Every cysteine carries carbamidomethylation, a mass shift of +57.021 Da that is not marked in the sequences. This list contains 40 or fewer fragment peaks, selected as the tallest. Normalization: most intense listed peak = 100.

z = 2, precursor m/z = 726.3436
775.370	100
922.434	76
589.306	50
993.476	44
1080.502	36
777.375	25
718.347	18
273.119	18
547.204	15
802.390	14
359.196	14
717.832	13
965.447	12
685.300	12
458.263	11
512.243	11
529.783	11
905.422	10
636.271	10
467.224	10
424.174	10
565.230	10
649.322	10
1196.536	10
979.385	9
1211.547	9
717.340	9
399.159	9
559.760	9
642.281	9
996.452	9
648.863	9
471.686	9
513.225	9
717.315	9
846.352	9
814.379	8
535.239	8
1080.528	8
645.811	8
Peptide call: SGLNSAFGEMVSPR
Estimated confidence: 0.90
Alternatives: none
Modified residues: none
Error: -10.2 ppm
Matched intensity: 62%
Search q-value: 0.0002
Neutral mass: 1450.673 Da
Residues the ladder does not order: S1-N4, S12-R14
Annotation:
775.370	100 (y7+)
922.434	76 (y8+)
589.306	50 (y5+)
993.476	44 (y9+)
1080.502	36 (y10+)
777.375	25 (n/a)
718.347	18 (y6+)
273.119	18 (NSA internal)
547.204	15 (n/a)
802.390	14 (n/a)
359.196	14 (y3+)
717.832	13 (precursor-NH3++)
965.447	12 (n/a)
685.300	12 (n/a)
458.263	11 (y4+)
512.243	11 (b6-H2O+)
529.783	11 (n/a)
905.422	10 (n/a)
636.271	10 (n/a)
467.224	10 (n/a)
424.174	10 (n/a)
565.230	10 (n/a)
649.322	10 (n/a)
1196.536	10 (n/a)
979.385	9 (n/a)
1211.547	9 (n/a)
717.340	9 (precursor-H2O++)
399.159	9 (n/a)
559.760	9 (n/a)
642.281	9 (n/a)
996.452	9 (n/a)
648.863	9 (n/a)
471.686	9 (n/a)
513.225	9 (b6-NH3+)
717.315	9 (b8-NH3+)
846.352	9 (b9-NH3+)
814.379	8 (n/a)
535.239	8 (n/a)
1080.528	8 (n/a)
645.811	8 (n/a)

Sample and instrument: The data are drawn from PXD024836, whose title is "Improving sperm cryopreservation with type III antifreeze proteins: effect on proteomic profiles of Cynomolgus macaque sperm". Sample conditions: organism: Macaca fascicularis; material: sperm. For digestion, trypsin was used. Instrument used: timsTOF Pro.